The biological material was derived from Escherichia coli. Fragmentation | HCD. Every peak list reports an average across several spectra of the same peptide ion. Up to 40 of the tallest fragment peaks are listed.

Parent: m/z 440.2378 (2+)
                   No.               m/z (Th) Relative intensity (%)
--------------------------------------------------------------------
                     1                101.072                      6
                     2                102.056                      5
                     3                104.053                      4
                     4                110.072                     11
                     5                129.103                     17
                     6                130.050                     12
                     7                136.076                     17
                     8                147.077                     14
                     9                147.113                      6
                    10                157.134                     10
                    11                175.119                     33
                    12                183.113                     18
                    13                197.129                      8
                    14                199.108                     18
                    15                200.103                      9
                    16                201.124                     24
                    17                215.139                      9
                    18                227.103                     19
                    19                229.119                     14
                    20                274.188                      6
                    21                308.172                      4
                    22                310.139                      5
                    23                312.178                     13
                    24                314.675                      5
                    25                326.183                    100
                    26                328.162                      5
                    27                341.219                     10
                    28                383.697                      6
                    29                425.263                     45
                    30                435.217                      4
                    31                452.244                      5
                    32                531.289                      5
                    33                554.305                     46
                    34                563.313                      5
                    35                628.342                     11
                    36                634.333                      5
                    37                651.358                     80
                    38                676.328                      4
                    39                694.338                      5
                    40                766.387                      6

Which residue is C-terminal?
Arginine, written R.

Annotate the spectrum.
175.119 is y1, 312.178 is y2, 425.263 is y3, 554.305 is y4, 651.358 is y5, 766.387 is y6, 383.697 is y6++, 229.119 is b2, 634.333 is y5-NH3, 201.124 is a2, 199.108 is internal-PE-CO, 227.103 is internal-PE, 102.056 is imm(E), 110.072 is imm(H)

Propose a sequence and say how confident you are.
LDPELHR - 99%

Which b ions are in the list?
b2.

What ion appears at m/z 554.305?
The peak at m/z 554.305 is y4: the last 4 residues (ELHR), charge 1+.